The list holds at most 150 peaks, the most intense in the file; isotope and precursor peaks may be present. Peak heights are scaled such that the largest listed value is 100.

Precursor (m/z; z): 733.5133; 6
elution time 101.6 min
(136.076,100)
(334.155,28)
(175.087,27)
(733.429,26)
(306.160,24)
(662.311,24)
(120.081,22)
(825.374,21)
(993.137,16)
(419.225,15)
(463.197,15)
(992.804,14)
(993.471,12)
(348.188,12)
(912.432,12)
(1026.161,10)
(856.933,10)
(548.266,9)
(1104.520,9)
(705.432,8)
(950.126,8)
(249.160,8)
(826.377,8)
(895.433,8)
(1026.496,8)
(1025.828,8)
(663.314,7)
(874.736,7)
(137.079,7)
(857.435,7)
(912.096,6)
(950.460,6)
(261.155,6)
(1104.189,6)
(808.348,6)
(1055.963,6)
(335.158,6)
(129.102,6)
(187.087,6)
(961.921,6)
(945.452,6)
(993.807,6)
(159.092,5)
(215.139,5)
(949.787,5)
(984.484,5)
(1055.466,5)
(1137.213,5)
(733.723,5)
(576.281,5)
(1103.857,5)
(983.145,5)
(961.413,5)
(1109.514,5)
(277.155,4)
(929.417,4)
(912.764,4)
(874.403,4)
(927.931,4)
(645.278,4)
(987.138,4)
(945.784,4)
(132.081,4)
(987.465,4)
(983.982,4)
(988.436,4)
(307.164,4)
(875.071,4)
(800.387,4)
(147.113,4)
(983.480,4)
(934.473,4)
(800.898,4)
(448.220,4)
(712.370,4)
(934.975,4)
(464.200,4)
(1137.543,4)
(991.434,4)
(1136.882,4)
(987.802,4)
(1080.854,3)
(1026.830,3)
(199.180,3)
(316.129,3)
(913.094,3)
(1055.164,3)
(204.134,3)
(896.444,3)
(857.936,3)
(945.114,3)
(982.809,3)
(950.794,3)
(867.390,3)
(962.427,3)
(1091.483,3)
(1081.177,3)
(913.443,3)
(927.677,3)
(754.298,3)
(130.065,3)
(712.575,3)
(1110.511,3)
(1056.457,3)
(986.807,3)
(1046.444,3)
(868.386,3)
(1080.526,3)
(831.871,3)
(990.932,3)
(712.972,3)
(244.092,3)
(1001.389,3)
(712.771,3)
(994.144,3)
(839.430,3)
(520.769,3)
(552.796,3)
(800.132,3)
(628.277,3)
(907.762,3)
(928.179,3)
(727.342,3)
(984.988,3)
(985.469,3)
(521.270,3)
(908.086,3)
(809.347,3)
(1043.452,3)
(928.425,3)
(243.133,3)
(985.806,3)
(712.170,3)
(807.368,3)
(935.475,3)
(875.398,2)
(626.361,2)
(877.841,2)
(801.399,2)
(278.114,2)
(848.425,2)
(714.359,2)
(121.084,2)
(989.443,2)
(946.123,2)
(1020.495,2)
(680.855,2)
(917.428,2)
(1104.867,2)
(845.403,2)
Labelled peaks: 147.113 [y1 +K] | 204.134 [y2 +G] | 261.155 [y3 +G] | 348.188 [y4 +S] | 419.225 [y5 +A] | 548.266 [y6 +E] | 662.311 [y7 +N] | 825.374 [y8 +Y] | 988.436 [y9 +Y] | 800.387 [y14^2] | 856.933 [y15^2 +L] | 985.469 [y27^3] | 334.155 [b2 +FW] | 463.197 [b3 +E] | 576.281 [b4 +I] | 1103.857 [b29^3] | 1136.882 [b30^3 +V] | 129.102 [y1-18] | 645.278 [y7-17] | 807.368 [y8-18] | 808.348 [y8-17] | 848.425 [y15-17^2] | 306.160 [a2] | 215.139 [internal-EI-28] | 243.133 [internal-EI] | 244.092 [internal-NE] | 278.114 [internal-YN] | 316.129 [internal-WE] | 120.081 [immonium F] | 136.076 [immonium Y] | 159.092 [immonium W] | 121.084 [immonium F 13C] | 137.079 [immonium Y 13C] | 307.164 [a2 13C] | 335.158 [b2 13C] | 464.200 [b3 13C] | 663.314 [y7 13C] | 809.347 [y8-17 13C] | 826.377 [y8 13C] | 857.435 [y15^2 13C] | 857.936 [y15^2 13C2] | 985.806 [y27^3 13C] | 989.443 [y9 13C] | 1104.189 [b29^3 13C] | 1104.520 [b29^3 13C2] | 1137.213 [b30^3 13C] | 1137.543 [b30^3 13C2]
Rank 1: FWEIISDEHGIDPTGAYHGDSDLQLERINVYYNEASGGK, probability 0.90
Modifications: none
Error: +0.1 ppm
Intensity explained: 48%
Bonds covered: 16 of 38
Precursor neutral mass: 4395.036 Da
Order not fixed by the main ion series: F1-W2, I5-D12, P13-Q24, E26-N29

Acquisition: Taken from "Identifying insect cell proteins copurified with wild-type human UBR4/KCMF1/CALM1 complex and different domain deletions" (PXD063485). The sample analysed here came from Trichoplusia ni. For digestion, trypsin was used. Mass spectrometer Orbitrap Exploris 480, fragmentation HCD.